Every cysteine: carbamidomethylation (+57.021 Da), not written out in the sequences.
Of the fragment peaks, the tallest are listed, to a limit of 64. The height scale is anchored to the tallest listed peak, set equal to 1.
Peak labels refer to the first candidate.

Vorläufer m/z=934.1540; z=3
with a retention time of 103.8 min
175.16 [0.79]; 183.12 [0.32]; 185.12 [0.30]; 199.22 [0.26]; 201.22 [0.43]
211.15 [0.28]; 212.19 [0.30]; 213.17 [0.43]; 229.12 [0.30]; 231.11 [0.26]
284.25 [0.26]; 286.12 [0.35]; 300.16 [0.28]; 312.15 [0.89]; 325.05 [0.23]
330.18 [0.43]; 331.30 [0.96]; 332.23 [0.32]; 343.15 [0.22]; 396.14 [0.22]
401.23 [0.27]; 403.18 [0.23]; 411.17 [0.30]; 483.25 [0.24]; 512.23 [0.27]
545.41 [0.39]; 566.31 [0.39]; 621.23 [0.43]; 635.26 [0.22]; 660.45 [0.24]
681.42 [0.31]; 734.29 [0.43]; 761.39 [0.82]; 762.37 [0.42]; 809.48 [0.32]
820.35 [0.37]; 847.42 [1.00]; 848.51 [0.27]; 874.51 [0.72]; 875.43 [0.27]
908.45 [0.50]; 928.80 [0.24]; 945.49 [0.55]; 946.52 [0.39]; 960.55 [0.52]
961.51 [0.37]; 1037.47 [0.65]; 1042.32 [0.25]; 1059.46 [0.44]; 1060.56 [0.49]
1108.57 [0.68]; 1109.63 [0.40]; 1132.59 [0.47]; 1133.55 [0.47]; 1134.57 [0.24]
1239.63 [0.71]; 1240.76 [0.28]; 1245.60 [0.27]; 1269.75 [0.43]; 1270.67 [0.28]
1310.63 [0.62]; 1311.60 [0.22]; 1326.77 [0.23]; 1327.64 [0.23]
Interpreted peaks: y1 +R 175.16, y3 +GV 331.30, y5 +VD 545.41, y6 +D 660.45, y7 +T 761.39, y8 +I 874.51, y9 +A 945.49, y10 +N 1059.46, y12 +PL 1269.75, y13 +G 1326.77, b3 +ARD 343.15, b5 +YD 621.23, b6 +I 734.29, b7 +I 847.42, b8 +I 960.55, b10 +GD 1132.59, b11 +L 1245.60, b2-NH3 211.15, y7 iso1 762.37, b7 iso1 848.51, y8 iso1 875.43, y9 iso1 946.52, b8 iso1 961.51, y12 iso1 1270.67, y13 iso1 1327.64
Interpretation: ARDYDIIIGDLQTGPLNAITDVDGVR [99%]
Chemical formula: C121H198N34O42
Calculated monoisotopic mass: 2799.4403 Da
Precursor error: -0.0 ppm
Matched intensity: 45%
Backbone bonds with an ion: 17 of 25
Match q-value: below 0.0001
Neutral mass: 2799.440 Da
Stretches of unproven order: A1-D3, Y4-D5, G9-D10, Q12-T13, P15-L16, V22-D23, G24-V25

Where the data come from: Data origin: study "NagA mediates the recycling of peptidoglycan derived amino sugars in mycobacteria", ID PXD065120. Sampled organism(s): Mycolicibacterium smegmatis. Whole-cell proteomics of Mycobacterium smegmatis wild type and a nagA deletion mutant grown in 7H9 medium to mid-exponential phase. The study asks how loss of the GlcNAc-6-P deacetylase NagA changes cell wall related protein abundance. The sample: material: whole cells; medium: Middlebrook 7H9; time: mid-exponential phase (OD600 0.8); genotype: nagA deletion mutant. Digested with trypsin. Recorded on Orbitrap Fusion. Expect fragment mass errors of up to 0.5 m/z.